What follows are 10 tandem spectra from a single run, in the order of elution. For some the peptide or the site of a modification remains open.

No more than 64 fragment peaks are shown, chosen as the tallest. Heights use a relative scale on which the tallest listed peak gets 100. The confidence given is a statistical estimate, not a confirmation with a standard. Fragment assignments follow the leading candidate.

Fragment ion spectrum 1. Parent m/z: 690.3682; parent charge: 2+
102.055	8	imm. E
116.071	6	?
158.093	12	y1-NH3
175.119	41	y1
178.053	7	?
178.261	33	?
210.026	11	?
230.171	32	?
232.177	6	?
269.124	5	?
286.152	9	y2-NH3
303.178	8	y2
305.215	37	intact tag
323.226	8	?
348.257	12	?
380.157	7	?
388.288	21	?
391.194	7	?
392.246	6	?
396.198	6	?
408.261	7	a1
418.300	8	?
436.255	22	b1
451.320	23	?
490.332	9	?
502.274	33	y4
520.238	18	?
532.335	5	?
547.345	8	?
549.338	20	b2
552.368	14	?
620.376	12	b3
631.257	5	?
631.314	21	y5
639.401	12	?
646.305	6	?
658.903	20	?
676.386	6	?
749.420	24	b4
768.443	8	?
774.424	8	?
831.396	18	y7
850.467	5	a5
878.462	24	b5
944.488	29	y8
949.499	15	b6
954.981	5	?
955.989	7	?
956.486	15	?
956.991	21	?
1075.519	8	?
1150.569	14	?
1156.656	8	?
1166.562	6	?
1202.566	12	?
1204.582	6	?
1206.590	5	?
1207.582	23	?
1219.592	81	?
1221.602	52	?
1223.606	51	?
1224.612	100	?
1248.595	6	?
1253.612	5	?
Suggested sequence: [TMTpro]-MIAEEAQQR - confident
Mods: a TMTpro tag on the N-terminus
Calculated monoisotopic mass: 1378.7199 Da
Precursor neutral mass: 1378.722 Da

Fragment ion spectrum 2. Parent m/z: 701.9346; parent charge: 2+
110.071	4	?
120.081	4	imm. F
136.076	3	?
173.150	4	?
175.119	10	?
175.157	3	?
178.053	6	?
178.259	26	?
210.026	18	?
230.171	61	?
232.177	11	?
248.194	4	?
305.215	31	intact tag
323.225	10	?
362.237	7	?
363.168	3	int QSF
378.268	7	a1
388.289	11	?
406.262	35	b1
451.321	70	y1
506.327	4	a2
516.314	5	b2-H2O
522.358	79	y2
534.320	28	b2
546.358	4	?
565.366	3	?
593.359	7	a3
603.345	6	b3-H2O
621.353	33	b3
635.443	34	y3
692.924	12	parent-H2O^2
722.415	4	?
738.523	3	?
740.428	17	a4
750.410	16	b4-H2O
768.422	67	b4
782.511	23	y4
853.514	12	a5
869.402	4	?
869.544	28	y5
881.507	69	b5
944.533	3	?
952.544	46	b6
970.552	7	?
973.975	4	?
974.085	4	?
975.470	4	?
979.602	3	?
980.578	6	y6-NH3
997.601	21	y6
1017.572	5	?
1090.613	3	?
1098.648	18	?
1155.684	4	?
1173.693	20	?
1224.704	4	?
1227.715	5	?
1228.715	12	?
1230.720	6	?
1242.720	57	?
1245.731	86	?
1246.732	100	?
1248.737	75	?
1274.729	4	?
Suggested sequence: [TMTpro]-TQSFIAK[TMTpro] - confident
Mods: a TMTpro tag on the N-terminus and a TMTpro tag on K7
Calculated monoisotopic mass: 1401.8477 Da
Precursor neutral mass: 1401.855 Da

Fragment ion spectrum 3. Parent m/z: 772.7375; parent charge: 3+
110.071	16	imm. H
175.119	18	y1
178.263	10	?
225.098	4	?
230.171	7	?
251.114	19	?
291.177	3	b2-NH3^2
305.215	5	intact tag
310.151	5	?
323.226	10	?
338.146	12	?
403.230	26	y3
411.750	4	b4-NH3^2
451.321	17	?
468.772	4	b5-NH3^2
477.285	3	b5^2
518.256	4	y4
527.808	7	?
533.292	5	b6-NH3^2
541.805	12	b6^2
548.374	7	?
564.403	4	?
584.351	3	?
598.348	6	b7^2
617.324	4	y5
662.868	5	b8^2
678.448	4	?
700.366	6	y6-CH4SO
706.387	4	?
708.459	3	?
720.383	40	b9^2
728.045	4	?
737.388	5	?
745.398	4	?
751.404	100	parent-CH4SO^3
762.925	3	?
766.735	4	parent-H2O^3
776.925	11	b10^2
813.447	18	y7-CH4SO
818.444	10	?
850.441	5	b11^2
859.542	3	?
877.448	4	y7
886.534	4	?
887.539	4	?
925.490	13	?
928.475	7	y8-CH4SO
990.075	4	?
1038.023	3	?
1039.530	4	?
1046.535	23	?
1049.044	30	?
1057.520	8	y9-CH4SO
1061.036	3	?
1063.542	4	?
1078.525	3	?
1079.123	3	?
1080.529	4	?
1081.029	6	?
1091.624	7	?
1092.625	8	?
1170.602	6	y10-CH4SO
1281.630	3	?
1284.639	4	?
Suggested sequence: [TMTpro]-HRLQNEIEDLM[Oxidation]VDVER - confident
Mods: a TMTpro tag on the N-terminus and oxidation on M11
Calculated monoisotopic mass: 2315.1864 Da
Precursor neutral mass: 2315.191 Da

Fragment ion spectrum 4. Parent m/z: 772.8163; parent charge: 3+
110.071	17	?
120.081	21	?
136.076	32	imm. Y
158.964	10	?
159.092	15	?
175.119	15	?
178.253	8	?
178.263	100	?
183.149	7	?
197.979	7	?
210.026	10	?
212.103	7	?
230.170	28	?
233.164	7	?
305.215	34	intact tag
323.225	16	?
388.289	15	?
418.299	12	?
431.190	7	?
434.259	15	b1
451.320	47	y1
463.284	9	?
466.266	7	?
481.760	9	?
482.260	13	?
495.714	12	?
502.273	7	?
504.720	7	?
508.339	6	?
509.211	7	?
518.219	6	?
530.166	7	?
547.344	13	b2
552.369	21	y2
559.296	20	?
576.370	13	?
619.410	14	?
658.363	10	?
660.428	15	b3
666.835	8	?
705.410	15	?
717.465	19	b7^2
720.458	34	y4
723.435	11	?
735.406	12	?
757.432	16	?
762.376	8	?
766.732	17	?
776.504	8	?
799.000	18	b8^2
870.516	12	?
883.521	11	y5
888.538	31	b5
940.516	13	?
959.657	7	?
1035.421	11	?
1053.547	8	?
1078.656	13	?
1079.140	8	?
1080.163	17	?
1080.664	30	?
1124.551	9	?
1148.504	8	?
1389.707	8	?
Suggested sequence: [TMTpro]-ELILDIK[TMTpro]YPATK[TMTpro] - confident
Mods: a TMTpro tag on the N-terminus, a TMTpro tag on K7 and a TMTpro tag on K12
Calculated monoisotopic mass: 2315.4286 Da
Precursor neutral mass: 2315.427 Da

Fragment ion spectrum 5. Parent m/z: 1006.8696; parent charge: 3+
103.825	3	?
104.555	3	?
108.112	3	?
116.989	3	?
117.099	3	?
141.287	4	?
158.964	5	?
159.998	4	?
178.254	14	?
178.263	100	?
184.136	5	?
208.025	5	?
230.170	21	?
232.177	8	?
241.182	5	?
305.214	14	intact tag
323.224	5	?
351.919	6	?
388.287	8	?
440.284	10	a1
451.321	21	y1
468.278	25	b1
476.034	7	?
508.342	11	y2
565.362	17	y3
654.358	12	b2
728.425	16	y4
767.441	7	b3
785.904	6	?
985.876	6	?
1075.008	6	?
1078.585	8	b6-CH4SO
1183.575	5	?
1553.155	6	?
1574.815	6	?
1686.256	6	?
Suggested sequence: [TMTpro]-YWLM[Oxidation]LDEK[TMTpro]EAQQMYGGK[TMTpro] - likely; else [TMTpro]-YWLMLDEK[TMTpro]EAQQM[Oxidation]YGGK[TMTpro] - unlikely
Localization is not certain.
Precursor neutral mass: 3017.587 Da

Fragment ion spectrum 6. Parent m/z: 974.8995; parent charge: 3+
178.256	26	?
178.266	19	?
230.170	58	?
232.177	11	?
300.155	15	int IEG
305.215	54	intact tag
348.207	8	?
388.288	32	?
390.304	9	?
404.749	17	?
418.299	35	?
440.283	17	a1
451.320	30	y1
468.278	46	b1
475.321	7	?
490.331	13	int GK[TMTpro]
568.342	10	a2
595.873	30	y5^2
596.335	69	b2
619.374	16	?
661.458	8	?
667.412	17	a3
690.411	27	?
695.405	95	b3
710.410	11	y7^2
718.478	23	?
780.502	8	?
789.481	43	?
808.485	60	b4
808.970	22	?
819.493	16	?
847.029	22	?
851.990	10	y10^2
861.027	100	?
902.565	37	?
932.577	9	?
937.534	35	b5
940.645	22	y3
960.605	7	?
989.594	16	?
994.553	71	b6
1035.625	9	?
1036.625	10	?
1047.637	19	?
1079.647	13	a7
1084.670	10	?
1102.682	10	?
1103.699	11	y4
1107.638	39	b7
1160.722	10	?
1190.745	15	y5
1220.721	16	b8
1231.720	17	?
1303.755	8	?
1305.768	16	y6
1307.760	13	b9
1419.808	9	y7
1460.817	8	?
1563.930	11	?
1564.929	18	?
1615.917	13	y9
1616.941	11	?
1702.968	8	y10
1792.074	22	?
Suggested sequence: [TMTpro]-YQVIEGIISPVNDSYGK[TMTpro]K[TMTpro] - confident
Mods: a TMTpro tag on the N-terminus, a TMTpro tag on K17 and a TMTpro tag on K18
Calculated monoisotopic mass: 2921.6684 Da
Precursor neutral mass: 2921.677 Da

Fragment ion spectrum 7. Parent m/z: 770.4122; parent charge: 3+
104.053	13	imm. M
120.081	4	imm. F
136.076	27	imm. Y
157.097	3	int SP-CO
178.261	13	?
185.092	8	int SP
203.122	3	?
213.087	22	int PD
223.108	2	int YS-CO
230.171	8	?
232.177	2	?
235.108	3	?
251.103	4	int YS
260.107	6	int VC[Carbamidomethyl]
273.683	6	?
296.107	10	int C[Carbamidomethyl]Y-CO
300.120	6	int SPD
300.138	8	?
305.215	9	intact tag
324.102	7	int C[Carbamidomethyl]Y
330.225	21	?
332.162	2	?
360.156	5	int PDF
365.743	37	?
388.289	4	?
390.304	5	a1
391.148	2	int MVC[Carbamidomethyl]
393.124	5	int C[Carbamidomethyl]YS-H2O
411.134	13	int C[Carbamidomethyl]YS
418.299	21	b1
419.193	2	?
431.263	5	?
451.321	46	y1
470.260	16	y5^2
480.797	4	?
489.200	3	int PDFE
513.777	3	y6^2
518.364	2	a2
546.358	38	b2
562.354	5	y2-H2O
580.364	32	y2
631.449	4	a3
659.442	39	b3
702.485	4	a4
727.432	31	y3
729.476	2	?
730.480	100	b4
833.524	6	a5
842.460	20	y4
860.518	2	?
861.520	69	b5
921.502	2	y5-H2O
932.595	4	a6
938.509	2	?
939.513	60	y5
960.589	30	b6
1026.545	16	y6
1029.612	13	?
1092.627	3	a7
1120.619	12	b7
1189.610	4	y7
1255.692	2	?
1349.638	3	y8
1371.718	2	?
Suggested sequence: [TMTpro]-IQLAMVC[Carbamidomethyl]YSPDFEK[TMTpro] - confident
Mods: a TMTpro tag on the N-terminus, carbamidomethylation on C7 and a TMTpro tag on K14
Calculated monoisotopic mass: 2308.2093 Da
Precursor neutral mass: 2308.215 Da

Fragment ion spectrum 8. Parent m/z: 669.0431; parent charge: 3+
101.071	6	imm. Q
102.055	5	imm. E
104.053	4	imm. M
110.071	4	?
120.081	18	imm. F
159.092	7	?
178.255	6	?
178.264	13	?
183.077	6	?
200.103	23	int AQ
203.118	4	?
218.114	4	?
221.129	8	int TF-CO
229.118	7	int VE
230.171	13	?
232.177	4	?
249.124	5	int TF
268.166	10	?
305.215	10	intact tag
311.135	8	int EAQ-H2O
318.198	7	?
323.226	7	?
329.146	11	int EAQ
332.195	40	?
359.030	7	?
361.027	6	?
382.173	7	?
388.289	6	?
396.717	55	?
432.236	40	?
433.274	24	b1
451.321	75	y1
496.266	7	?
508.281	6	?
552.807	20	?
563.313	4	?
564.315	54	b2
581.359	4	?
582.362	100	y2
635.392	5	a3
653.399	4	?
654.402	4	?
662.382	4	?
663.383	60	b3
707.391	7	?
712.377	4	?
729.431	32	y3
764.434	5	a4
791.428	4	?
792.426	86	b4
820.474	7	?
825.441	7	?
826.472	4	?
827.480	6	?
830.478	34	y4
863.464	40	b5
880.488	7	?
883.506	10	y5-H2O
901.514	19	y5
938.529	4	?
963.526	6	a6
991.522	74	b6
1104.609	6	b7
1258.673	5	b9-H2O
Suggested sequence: [TMTpro]-QMVEAQLATFMK[TMTpro] - confident
Mods: a TMTpro tag on the N-terminus and a TMTpro tag on K12
Calculated monoisotopic mass: 2004.1033 Da
Precursor neutral mass: 2004.107 Da

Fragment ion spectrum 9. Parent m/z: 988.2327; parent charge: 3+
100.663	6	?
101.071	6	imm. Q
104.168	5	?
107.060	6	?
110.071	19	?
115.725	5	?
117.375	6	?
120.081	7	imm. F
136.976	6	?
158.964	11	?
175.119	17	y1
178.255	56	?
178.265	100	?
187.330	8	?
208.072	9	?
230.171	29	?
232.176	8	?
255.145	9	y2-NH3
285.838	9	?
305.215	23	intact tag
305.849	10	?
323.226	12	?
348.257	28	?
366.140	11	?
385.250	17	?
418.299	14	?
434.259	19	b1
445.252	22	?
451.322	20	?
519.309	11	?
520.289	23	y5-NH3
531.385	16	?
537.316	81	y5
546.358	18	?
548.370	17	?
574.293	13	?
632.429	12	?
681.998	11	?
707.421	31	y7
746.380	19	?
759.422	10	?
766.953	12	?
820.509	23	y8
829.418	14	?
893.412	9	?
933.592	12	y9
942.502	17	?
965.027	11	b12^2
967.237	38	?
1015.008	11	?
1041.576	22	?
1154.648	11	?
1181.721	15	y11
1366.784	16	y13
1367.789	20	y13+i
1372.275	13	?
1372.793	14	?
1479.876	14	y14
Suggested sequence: [TMTpro]-EM[Oxidation]AGDNK[TMTpro]LLGQFTLIGIPPAPR - probable
Mods: a TMTpro tag on the N-terminus, oxidation on M2 and a TMTpro tag on K7
Calculated monoisotopic mass: 2961.6607 Da
Precursor neutral mass: 2961.676 Da

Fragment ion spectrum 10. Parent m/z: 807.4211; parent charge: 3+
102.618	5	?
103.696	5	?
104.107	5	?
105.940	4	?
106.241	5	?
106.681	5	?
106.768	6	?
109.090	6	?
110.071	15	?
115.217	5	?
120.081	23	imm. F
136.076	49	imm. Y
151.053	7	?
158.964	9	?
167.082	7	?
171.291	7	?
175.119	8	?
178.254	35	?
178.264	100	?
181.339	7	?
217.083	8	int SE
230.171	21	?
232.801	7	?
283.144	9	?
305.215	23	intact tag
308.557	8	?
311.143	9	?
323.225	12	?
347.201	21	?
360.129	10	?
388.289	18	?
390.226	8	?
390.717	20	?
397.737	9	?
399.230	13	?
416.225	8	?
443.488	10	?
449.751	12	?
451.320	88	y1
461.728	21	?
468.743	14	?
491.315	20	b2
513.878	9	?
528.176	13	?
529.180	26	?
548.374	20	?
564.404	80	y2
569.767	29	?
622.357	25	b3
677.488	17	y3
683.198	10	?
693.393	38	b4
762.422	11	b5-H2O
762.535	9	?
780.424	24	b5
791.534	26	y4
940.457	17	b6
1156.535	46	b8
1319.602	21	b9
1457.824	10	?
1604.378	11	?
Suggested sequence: [TMTpro]-SVMASC[Carbamidomethyl]SEYFYNILK[TMTpro] - confident
Mods: a TMTpro tag on the N-terminus, carbamidomethylation on C6 and a TMTpro tag on K15
Calculated monoisotopic mass: 2419.2413 Da
Precursor neutral mass: 2419.241 Da

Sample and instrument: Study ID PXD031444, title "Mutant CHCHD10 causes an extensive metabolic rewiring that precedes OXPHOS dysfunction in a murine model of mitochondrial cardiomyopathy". Sample origin: Mus musculus. Digestion protease: trypsin. Instrument and fragmentation method: Orbitrap Fusion Lumos, HCD.